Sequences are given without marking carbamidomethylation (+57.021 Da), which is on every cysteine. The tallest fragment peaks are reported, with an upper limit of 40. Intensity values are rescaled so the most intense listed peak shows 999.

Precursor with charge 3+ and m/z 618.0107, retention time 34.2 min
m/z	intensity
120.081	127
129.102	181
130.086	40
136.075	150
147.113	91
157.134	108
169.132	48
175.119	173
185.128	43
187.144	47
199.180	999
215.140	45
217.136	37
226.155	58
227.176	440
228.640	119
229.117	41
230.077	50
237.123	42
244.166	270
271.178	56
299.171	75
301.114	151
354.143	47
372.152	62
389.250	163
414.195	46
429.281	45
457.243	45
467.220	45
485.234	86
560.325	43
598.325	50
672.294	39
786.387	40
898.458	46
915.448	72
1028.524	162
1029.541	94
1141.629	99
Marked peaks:
- 199.180: a_2
- 227.176: b_2
- 244.166: y_2
- 129.102: y_1-H2O
- 1028.524: y_9
- 301.114: internal-ADGG
- 157.134: internal-LA-CO
- 1141.629: y_10
- 147.113: y_1
- 299.171: internal-GGAL
- 915.448: y_8
- 226.155: y_2-H2O
- 598.325: b_7
- 230.077: internal-DGG
- 429.281: y_4
- 185.128: internal-LA
- 560.325: y_5
- 130.086: y_1-NH3
Putative peptide: ILADGGALIIMSHMGKPK (0.99)
Modifications: none; Elemental formula: C82H142N22O22S2; Precursor error: -0.4 ppm; Share of listed intensity explained: 65%; Bond coverage: 9 of 17; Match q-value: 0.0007; Observed mass: 1851.010 Da; Order not shown by the fragments: A3-A7, M11-H13, G15-K16

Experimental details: Enzymatic digestion was performed using trypsin. Recorded with HCD fragmentation (instrument: Q Exactive HF).